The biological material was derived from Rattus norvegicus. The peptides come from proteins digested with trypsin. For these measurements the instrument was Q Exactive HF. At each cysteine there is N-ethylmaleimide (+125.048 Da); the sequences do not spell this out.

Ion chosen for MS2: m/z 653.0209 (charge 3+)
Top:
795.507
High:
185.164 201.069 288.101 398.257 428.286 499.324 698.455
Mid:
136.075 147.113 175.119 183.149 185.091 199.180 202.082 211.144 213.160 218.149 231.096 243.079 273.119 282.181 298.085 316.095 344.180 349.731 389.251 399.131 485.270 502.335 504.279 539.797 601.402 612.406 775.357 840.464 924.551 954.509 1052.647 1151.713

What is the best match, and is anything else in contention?
  CSTELFVKEPPVLITR - secure

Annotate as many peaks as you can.
- 795.507: y_7
- 185.164: internal-VL-CO
- 398.257: y_7(2+)
- 201.069: a_1
- 698.455: y_6
- 288.101: a_2
- 502.335: y_4
- 924.551: y_8
- 1052.647: y_9
- 213.160: internal-VL
- 316.095: b_2
- 175.119: y_1
- 349.731: y_6(2+)
- 399.131: b_3-H2O
- 344.180: internal-TEL
- 231.096: internal-TE
- 389.251: y_3
- 298.085: b_2-H2O
- 601.402: y_5
- 1151.713: y_10
- 504.279: internal-FVKE

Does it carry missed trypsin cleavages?
Yes: after K8 (1 in all).

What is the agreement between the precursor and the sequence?
Computed m/z 653.0203, giving +0.9 ppm error.

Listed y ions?
y1, y3, y4, y5, y6, y7, y8, y9 and y10.